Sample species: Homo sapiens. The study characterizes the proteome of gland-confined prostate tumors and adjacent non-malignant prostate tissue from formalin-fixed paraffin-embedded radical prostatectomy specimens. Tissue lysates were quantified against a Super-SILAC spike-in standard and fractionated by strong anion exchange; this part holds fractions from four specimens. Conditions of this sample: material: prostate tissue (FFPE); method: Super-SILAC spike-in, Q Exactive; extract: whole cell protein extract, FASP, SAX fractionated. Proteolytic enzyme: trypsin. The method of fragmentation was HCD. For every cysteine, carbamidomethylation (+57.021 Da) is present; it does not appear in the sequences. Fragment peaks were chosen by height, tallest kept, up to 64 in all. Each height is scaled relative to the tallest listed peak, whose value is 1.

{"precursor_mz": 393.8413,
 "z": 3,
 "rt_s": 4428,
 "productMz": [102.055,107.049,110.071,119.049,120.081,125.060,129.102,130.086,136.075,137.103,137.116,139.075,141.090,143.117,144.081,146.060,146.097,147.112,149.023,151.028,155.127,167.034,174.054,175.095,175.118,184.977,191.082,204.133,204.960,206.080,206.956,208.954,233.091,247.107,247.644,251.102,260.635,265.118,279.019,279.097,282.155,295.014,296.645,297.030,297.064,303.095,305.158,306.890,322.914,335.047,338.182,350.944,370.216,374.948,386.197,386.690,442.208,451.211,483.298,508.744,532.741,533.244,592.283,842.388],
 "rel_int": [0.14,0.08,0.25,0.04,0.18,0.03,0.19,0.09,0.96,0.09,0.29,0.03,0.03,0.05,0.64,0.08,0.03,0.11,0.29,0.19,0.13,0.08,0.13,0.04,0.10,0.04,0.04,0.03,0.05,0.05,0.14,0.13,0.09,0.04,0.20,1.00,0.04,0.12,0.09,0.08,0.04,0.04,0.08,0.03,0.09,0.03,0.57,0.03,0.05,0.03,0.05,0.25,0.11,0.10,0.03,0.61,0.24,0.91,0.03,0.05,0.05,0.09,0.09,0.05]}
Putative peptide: DYEYN[Deamidated]RYR (prob. 99%)
Monoisotopic mass: 1178.4993 Da | Precursor mass error: +2.4 ppm | Intensity explained: 50%
Annotation: 251.102: a2, 136.075: Imm-Y, 451.211: y6(2+), 386.690: y5(2+), 305.158: y4(2+), 442.208: y6-H2O(2+), 247.644: y3(2+), 102.055: Imm-E, 175.118: y1, 592.283: y4-NH3, 296.645: y4-NH3(2+), 279.097: b2, 532.741: y7(2+), 338.182: y2